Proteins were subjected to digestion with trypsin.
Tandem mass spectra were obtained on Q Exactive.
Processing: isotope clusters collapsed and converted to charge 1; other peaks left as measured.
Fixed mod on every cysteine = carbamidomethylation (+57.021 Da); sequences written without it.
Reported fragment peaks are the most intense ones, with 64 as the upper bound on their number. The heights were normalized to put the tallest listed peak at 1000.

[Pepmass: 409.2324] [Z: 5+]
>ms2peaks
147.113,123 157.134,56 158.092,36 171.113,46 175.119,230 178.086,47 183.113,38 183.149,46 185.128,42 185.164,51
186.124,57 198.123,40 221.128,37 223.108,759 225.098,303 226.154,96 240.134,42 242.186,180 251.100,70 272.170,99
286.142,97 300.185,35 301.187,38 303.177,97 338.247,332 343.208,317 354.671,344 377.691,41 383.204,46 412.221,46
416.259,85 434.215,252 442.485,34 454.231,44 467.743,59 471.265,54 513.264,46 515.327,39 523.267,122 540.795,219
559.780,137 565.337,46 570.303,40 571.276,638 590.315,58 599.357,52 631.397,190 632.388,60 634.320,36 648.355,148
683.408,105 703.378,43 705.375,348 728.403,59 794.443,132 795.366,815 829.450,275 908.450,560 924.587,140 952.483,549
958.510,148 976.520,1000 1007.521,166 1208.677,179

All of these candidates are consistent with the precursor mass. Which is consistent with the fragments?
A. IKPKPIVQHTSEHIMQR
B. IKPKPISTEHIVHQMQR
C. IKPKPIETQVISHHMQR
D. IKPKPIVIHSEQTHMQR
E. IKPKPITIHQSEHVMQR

C, IKPKPIETQVISHHMQR. Matching b and y ions: 4 for A, 4 for B, 10 for C, 6 for D and 4 for E.

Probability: 99%
Peak identities: y6 = 795.366, y4 = 571.276, y7 = 908.450, y5++ = 354.671, y3 = 434.215, y1 = 175.119, b2 = 242.186, y8 = 1007.521, y9-NH3++ = 559.780, y2 = 303.177, y4++ = 286.142, PKPIE internal = 565.337, y1-NH3 = 158.092